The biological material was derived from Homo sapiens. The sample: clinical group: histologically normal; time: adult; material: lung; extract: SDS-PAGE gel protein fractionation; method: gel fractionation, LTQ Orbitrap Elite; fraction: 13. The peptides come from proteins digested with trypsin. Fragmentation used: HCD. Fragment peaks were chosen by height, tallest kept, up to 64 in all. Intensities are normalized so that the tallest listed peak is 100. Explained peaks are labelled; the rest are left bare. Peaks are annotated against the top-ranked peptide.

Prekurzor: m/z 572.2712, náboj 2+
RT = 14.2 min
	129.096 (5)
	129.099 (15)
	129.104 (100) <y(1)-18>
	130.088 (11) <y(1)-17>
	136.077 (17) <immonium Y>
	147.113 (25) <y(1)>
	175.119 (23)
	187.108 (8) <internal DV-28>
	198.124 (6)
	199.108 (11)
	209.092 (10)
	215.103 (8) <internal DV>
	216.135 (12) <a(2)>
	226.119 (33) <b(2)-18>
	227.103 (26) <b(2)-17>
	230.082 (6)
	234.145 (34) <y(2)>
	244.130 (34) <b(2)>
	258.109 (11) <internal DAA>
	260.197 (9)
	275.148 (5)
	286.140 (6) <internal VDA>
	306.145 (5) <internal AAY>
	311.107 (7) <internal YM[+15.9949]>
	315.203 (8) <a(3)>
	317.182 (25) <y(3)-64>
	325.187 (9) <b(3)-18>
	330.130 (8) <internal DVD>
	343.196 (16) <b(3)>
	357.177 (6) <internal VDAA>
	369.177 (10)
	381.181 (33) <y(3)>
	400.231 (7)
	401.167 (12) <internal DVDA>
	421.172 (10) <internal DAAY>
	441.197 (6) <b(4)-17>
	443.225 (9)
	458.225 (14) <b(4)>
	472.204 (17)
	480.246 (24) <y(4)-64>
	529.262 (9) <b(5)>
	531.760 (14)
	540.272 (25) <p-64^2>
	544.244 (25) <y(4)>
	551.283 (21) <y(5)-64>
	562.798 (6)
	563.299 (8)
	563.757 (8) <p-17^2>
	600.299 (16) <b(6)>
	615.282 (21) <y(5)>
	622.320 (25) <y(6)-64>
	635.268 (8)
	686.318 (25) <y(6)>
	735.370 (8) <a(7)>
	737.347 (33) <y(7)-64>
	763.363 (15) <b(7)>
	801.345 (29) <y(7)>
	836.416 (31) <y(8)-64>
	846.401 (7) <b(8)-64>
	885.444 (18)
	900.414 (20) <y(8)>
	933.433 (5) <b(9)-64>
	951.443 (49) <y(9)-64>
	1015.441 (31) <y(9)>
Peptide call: KDVDAAYM[+15.9949]SK (0.99)
Mods: oxidation on M8
Elemental formula: C48H78N12O18S
Calculated mass: 1142.5278 Da
Error: +0.1 ppm
Share of listed intensity explained: 83%
Backbone bonds with an ion: 9 of 9
Precursor neutral mass: 1142.528 Da
Residues whose order the peaks leave open: none